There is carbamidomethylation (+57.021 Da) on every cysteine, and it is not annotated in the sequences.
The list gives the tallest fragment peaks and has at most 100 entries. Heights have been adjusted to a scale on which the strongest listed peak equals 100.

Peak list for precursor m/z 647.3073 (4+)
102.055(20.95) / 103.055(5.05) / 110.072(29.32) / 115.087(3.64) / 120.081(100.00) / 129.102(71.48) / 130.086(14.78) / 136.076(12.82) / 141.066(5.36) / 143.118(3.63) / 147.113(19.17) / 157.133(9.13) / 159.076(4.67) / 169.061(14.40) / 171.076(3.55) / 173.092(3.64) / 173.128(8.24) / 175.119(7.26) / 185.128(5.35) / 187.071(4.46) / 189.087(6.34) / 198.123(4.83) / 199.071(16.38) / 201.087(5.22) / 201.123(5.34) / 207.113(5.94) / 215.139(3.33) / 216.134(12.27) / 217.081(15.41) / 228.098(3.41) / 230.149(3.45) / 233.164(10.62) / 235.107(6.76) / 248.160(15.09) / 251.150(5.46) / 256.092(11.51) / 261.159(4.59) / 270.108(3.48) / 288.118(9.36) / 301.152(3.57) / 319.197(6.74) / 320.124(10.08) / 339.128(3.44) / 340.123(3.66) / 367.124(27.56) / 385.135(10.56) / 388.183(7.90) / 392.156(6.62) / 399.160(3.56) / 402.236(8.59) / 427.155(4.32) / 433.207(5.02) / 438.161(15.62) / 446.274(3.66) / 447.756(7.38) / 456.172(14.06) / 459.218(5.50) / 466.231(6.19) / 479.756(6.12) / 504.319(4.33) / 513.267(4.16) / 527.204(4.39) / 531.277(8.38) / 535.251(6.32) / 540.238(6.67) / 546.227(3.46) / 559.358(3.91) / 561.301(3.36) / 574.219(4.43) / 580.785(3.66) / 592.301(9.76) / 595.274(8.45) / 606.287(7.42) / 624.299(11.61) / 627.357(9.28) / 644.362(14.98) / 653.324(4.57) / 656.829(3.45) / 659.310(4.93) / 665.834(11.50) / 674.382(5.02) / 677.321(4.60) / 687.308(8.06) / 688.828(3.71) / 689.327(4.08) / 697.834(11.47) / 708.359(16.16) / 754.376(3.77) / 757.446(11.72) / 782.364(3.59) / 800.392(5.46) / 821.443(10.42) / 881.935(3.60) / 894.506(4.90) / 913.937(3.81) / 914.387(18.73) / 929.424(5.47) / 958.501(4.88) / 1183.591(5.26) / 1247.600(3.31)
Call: EGSEAASKGDFLFSSDHLIEM[Oxidation]ATK
Assignment confidence: 0.99
PTMs: oxidation on M21
Elemental formula: C111H172N28O41S
Calculated monoisotopic mass: 2585.1955 Da
Share of listed intensity explained: 75%
Backbone bonds with an ion: 14 of 23
Source protein: Unconventional myosin-Ib (MYO1B, O43795)
Residues: 1053-1076
Species: Homo sapiens
Order not fixed by the main ion series: E1-G2, S3-K8, G9-F11, S15-D16
Ion assignments:
120.081 → Imm-F
129.102 → y1-H2O
110.072 → Imm-H
102.055 → a1
147.113 → y1
914.387 → b10-H2O
199.071 → int SE-H2O
708.359 → y6
217.081 → int SE
248.160 → y2
644.362 → y6-CH4SO
130.086 → y1-NH3
169.061 → b2-H2O
456.172 → b5-H2O
216.134 → int SK
757.446 → y7-CH4SO
624.299 → y11(2+)
256.092 → b3-H2O
665.834 → y12-CH4SO(2+)
697.834 → y12(2+)
233.164 → int FL-CO
385.135 → b4-H2O
821.443 → y7
320.124 → int GDF
592.301 → y11-CH4SO(2+)
288.118 → int SEA
402.236 → y4-CH4SO
595.274 → y5
531.277 → y5-CH4SO
388.183 → int SKGD
447.756 → y8-CH4SO(2+)
235.107 → int FS
319.197 → y3
540.238 → b11(2+)
189.087 → int SE-CO
466.231 → y4
479.756 → y8(2+)
207.113 → int FS-CO
251.150 → int HL
1183.591 → y11-CH4SO
201.087 → int EA
433.207 → int GDFL
894.506 → y8-CH4SO
958.501 → y8
198.123 → int SK-H2O
159.076 → a2
261.159 → int FL
187.071 → b2
527.204 → b6-H2O
427.155 → int SSDH
689.327 → y12-NH3(2+)
913.937 → y16(2+)
754.376 → y13(2+)
688.828 → y12-H2O(2+)
340.123 → int SDH
580.785 → y10(2+)
173.092 → int AT
881.935 → y16-CH4SO(2+)
301.152 → int KGD
270.108 → int SEA-H2O
230.149 → y2-H2O
1247.600 → y11

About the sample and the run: In terms of species, the sample is from Homo sapiens. Recorded for this sample: material: primary fibroblasts; treatment: interleukin 1-beta; extract: cytoplasmic fraction; method: Q Exactive, data-dependent, label-free. The digestion used trypsin. Fragmentation technique: HCD.